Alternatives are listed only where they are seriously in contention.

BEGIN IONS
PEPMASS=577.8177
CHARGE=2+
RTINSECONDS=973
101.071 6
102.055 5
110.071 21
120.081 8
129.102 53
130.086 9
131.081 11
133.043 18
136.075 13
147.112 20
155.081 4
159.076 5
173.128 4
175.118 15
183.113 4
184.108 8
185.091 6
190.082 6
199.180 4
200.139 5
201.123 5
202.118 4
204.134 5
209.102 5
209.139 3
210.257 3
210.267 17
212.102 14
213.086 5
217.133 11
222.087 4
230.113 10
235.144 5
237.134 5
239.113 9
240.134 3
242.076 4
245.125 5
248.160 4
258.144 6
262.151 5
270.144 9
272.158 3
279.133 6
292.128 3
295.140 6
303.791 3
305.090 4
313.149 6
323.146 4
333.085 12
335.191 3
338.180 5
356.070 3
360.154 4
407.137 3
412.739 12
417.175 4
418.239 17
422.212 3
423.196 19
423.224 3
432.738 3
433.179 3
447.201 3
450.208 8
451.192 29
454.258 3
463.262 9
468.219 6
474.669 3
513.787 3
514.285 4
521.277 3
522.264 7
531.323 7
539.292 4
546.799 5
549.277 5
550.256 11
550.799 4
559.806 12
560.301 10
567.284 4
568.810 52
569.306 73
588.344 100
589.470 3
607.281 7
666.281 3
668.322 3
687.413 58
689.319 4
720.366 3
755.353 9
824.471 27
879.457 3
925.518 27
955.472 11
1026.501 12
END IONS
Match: QTTHVGIGVSR, 0.99
Precursor error: +0.4 ppm | Bond coverage: 9 of 10 | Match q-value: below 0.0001 | From protein: Nascent polypeptide-associated complex subunit alpha, muscle-specific form-like isoform X1 (LOC116289450, A0A6P8H9N4) | Residues: 203-213 | Precursor neutral mass: 1153.621 Da
Annotation:
a1 101.07
immonium H 110.07
y1 175.12
a2 202.12
int HV-CO 209.14
b2-H2O 212.10
b2-NH3 213.09
b2 230.11
int HV 237.13
int TH 239.11
y2-NH3 245.13
y2 262.15
b3-H2O 313.15
int THV 338.18
y8 2+ 412.74
y4 418.24
b4-H2O 450.21
b4-NH3 451.19
y9-H2O 2+ 454.26
y9 2+ 463.26
b4 468.22
y10 2+ 513.79
y5 531.32
a5 539.29
b5-H2O 549.28
b5-NH3 550.26
b5 567.28
precursor-H2O 2+ 568.81
precursor-NH3 2+ 569.31
y6 588.34
b6-NH3 607.28
y7 687.41
b7-NH3 720.37
y8 824.47
y9 925.52

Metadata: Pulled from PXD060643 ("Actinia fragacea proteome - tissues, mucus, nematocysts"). Sample origin: Actinia fragacea. Digest: trypsin. Tandem mass spectra were obtained on Q Exactive HF.